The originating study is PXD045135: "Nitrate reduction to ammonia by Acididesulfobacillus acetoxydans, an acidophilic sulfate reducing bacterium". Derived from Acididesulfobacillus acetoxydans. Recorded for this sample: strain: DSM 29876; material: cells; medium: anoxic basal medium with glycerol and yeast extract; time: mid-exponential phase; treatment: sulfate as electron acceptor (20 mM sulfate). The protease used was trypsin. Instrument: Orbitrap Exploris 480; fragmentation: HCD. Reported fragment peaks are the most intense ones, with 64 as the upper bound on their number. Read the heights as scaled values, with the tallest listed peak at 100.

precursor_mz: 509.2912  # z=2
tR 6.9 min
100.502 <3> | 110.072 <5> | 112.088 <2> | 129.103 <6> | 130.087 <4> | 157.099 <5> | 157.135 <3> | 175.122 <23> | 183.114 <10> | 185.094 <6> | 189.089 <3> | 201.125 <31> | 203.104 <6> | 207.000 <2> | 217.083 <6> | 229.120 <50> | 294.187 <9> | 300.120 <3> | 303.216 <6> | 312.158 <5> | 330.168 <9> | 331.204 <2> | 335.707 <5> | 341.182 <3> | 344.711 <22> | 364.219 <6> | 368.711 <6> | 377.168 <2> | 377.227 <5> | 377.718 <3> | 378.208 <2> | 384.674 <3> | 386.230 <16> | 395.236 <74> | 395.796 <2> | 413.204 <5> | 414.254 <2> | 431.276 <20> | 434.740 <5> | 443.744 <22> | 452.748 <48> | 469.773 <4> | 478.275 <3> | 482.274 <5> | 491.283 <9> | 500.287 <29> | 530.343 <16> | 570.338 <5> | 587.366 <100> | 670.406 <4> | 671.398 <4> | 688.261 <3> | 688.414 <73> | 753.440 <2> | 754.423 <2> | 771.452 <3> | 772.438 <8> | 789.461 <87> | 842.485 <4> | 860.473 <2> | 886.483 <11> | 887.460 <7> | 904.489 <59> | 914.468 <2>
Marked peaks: y1 = 175.122, y2 = 303.216, y3 = 431.276, y4 = 530.343, y5 = 587.366, y5²⁺ = 294.187, y6 = 688.414, y6²⁺ = 344.711, y7 = 789.461, y7²⁺ = 395.236, y8 = 904.489, y8²⁺ = 452.748, b2 = 229.120, b3 = 330.168, y5-NH3 = 570.338, y6-H2O = 670.406, y6-H2O²⁺ = 335.707, y7-H2O = 771.452, y7-NH3 = 772.438, y7-H2O²⁺ = 386.230, y8-H2O = 886.483, y8-NH3 = 887.460, y8-H2O²⁺ = 443.744, b3-H2O = 312.158, b4-H2O = 413.204, a2 = 201.125, p-H2O²⁺ = 500.287, internal GV-CO = 129.103, internal GV = 157.099, internal TT-H2O = 185.094, internal DT-CO = 189.089, internal TT = 203.104, internal DT = 217.083, imm(R-NH3) = 112.088
Peptide call: LDTTGVQKR
Conf.: 0.99
Monoisotopic mass: 1016.5615 Da | Precursor mass error: +6.3 ppm | Bond coverage: 8 of 8 | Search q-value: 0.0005 | From protein: Small ribosomal subunit protein uS12 (rpsL, A0A8S0XAM9) | Observed mass: 1016.568 Da | Peptide ends: one end was not made by the enzyme